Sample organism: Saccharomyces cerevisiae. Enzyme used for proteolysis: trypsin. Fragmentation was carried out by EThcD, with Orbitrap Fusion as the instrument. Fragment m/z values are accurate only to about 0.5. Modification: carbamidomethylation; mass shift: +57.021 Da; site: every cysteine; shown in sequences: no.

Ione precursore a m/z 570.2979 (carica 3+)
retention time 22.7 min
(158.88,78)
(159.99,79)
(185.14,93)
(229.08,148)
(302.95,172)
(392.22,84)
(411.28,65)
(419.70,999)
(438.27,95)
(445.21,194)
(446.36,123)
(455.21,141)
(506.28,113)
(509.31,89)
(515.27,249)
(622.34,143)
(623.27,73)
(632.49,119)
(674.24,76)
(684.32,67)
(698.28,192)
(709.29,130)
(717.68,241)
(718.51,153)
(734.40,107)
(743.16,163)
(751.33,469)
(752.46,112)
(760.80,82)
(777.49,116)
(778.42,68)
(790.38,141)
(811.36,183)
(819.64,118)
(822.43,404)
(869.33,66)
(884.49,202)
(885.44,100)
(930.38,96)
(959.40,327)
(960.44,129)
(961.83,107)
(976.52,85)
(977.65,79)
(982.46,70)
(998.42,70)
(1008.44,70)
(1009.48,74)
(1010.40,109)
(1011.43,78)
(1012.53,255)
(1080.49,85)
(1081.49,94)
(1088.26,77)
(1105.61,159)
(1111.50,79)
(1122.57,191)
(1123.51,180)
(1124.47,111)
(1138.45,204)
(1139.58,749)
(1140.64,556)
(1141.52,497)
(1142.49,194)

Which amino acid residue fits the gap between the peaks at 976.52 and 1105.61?
A difference of 129.09 is observed; it matches glutamate (E), residue mass 129.04.

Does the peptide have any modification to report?
Modifications to report: none.

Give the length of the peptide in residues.
Residues: 15.

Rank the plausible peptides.
AHLVAIEKPECTGQR
Conf.: near certain, 99%
Close rivals: -

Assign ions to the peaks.
c7 at 751.33; z8 at 959.40; z4 at 445.21; z14²⁺ at 811.36; z13²⁺ at 743.16; c10 at 1105.61; c6 at 622.34; y14²⁺ at 819.64; b7 at 734.40; c4 at 438.27; c5 at 509.31; c9 at 976.52

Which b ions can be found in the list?
b7.

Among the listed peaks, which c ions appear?
c4, c5, c6, c7, c9 and c10.